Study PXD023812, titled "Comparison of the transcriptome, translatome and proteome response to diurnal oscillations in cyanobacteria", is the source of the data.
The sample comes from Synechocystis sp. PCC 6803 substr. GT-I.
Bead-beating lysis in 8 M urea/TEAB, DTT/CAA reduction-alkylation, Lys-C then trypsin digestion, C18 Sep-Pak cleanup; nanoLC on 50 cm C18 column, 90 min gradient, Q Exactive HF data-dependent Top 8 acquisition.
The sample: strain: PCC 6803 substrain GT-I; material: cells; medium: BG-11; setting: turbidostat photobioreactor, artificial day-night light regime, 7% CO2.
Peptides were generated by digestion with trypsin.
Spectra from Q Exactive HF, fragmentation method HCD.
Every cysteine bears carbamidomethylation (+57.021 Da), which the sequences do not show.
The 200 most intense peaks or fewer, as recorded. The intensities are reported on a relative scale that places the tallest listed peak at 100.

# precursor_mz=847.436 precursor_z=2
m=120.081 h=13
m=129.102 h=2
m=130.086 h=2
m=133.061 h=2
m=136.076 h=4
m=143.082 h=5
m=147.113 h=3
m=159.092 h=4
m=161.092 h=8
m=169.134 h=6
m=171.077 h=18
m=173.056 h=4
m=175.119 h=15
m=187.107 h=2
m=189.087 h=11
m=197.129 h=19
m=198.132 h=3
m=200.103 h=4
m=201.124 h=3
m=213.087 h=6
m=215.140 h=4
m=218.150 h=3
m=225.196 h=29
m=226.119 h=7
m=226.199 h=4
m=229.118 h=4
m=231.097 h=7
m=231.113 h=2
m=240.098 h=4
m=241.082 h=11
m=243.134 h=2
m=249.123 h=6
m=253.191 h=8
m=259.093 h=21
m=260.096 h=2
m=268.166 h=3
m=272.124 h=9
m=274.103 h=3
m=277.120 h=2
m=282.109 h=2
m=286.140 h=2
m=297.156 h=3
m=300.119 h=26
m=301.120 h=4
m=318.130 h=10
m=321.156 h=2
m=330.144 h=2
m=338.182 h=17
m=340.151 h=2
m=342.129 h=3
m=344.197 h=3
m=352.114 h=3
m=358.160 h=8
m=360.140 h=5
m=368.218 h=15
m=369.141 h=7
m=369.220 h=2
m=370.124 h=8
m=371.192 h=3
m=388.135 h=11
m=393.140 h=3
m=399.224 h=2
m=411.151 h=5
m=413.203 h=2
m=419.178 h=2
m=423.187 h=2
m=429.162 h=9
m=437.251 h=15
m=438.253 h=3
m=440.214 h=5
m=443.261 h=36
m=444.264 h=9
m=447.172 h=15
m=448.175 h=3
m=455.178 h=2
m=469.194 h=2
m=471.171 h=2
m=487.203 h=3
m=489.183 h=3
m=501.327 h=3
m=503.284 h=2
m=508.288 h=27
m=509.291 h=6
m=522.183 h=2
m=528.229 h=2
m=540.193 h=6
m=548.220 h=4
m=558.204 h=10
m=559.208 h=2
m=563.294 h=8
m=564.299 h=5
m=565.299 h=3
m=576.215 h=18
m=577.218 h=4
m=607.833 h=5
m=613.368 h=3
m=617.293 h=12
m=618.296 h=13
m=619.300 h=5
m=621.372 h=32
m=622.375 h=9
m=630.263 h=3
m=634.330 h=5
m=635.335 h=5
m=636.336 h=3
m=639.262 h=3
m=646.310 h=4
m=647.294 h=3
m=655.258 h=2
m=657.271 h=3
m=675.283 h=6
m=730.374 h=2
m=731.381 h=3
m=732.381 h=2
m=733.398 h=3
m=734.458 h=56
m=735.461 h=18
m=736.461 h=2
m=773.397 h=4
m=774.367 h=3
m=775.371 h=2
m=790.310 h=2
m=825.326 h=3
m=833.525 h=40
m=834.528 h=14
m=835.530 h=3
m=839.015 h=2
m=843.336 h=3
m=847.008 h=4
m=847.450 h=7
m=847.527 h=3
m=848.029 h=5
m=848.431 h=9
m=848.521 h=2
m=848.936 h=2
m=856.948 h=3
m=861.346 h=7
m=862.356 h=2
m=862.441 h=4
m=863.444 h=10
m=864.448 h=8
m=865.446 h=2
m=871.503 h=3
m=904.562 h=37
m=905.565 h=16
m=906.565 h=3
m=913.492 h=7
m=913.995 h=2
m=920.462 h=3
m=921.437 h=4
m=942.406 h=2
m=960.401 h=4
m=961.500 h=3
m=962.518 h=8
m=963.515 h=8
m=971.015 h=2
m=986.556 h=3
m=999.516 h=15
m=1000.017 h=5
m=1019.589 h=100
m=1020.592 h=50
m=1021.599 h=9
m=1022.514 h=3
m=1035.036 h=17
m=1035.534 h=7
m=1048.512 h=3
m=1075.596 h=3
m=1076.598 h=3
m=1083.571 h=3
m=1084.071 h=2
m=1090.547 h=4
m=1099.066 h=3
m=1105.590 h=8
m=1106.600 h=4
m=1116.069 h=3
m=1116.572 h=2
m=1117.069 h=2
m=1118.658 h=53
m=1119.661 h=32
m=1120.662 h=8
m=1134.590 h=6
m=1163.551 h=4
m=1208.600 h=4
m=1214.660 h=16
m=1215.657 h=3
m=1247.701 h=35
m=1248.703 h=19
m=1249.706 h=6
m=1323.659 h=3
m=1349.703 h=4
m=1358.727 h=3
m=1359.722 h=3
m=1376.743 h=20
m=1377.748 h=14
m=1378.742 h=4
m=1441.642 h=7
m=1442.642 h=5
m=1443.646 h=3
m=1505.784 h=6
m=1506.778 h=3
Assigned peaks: 136.076 (Y immonium) | 161.092 (a2) | 171.077 (b2-H2O) | 175.119 (y1) | 189.087 (b2) | 201.124 (int EV-CO) | 213.087 (int TE-H2O) | 229.118 (int EV) | 231.097 (int TE) | 241.082 (int EE-H2O) | 259.093 (int EE) | 260.096 (int EE iso1) | 286.140 (int VDA) | 300.119 (b3-H2O) | 301.120 (b3-H2O iso1) | 318.130 (b3) | 321.156 (y2-NH3) | 338.182 (y2) | 340.151 (int EEV-H2O) | 342.129 (int TEE-H2O) | 358.160 (int EEV) | 360.140 (int TEE) | 370.124 (int EEE-H2O) | 388.135 (int EEE) | 399.224 (int DAVI) | 419.178 (a4) | 429.162 (b4-H2O) | 437.251 (y3) | 438.253 (y3 iso1) | 447.172 (b4) | 448.175 (b4 iso1) | 487.203 (int EEEV) | 489.183 (int TEEE) | 508.288 (y4) | 509.291 (y4 iso1) | 548.220 (a5) | 558.204 (b5-H2O) | 559.208 (b5-H2O iso1) | 576.215 (b5) | 577.218 (b5 iso1) | 621.372 (y5) | 622.375 (y5 iso1) | 657.271 (b6-H2O) | 675.283 (b6) | 734.458 (y6) | 735.461 (y6 iso1) | 736.461 (y6 iso2) | 790.310 (b7) | 833.525 (y7) | 834.528 (y7 iso1) | 835.530 (y7 iso2) | 843.336 (b8-H2O) | 861.346 (b8) | 862.356 (b8 iso1) | 904.562 (y8) | 905.565 (y8 iso1) | 906.565 (y8 iso2) | 942.406 (b9-H2O) | 1019.589 (y9) | 1020.592 (y9 iso1) | 1021.599 (y9 iso2) | 1118.658 (y10) | 1119.661 (y10 iso1) | 1120.662 (y10 iso2) | 1247.701 (y11) | 1248.703 (y11 iso1) | 1249.706 (y11 iso2) | 1358.727 (y12-H2O) | 1359.722 (y12-NH3) | 1376.743 (y12) | 1377.748 (y12 iso1) | 1378.742 (y12 iso2) | 1505.784 (y13) | 1506.778 (y13 iso1)
Top candidate: STEEEVDAVILAVYR
Estimated confidence: 0.99
Could also be: none
Chemical formula: C74H120N18O27
Calculated monoisotopic mass: 1692.8570 Da
Matched intensity: 60%
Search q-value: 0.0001
Source protein: Phycobilisome 32.1 kDa linker polypeptide, phycocyanin-associated, rod 2 (cpcC2, P73204)
Protein's organism: Synechocystis sp.
Neutral mass: 1692.857 Da
Order not fixed by the main ion series: S1-T2